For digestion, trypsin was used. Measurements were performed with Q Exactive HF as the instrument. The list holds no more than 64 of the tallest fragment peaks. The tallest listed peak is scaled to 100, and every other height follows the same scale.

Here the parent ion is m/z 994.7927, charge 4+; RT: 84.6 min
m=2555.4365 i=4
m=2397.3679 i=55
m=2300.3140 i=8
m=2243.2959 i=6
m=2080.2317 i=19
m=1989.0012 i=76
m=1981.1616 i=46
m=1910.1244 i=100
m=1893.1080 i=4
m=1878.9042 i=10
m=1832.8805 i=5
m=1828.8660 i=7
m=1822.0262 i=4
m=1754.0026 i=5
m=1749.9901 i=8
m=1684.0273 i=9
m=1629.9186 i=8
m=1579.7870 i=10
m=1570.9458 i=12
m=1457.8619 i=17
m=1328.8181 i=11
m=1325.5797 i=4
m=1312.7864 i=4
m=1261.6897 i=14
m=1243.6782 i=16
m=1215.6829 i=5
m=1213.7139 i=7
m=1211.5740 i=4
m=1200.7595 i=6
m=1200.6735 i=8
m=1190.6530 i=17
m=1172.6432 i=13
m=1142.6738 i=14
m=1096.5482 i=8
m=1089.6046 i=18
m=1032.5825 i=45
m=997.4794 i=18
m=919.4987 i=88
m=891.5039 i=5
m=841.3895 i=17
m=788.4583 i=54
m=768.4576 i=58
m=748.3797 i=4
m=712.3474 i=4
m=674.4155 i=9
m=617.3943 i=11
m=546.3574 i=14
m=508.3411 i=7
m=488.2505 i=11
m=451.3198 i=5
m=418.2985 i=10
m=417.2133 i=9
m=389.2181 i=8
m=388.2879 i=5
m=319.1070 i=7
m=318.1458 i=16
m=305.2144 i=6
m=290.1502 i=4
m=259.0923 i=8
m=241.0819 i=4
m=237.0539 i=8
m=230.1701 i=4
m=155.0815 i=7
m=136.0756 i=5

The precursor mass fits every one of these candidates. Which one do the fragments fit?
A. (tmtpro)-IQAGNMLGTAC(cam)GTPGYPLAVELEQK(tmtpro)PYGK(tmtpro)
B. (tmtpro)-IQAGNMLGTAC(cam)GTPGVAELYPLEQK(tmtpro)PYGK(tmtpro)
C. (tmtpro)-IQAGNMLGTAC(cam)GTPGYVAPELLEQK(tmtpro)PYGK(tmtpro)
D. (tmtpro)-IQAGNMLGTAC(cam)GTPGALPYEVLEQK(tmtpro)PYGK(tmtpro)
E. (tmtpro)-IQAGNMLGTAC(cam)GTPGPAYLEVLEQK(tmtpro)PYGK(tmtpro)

Answer: C
How many b and y ions match? 23 for A, 22 for B, 26 for C, 22 for D and 22 for E.

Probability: 99%
Peaks accounted for:
136.0756 → imm. Y
155.0815 → int(PG)
305.2144 → intact tag
318.1458 → int(PGY)
319.1070 → int(C(cam)GT)
417.2133 → int(PGYV)
418.2985 → b_1
451.3198 → y_1
488.2505 → int(PGYVA)
508.3411 → y_2
546.3574 → b_2
617.3943 → b_3
674.4155 → b_4
768.4576 → y_4
788.4583 → b_5
891.5039 → a_6
919.4987 → b_6
1032.5825 → b_7
1089.6046 → b_8
1172.6432 → b_9-H2O
1190.6530 → b_9
1200.7595 → y_5
1243.6782 → b_10-H2O
1261.6897 → b_10
1328.8181 → y_6
1457.8619 → y_7
1570.9458 → y_8
1579.7870 → b_13
1684.0273 → y_9
1878.9042 → b_16-H2O
1893.1080 → y_11-NH3
1910.1244 → y_11
1981.1616 → y_12
2080.2317 → y_13
2243.2959 → y_14
2300.3140 → y_15
2397.3679 → y_16
2555.4365 → y_18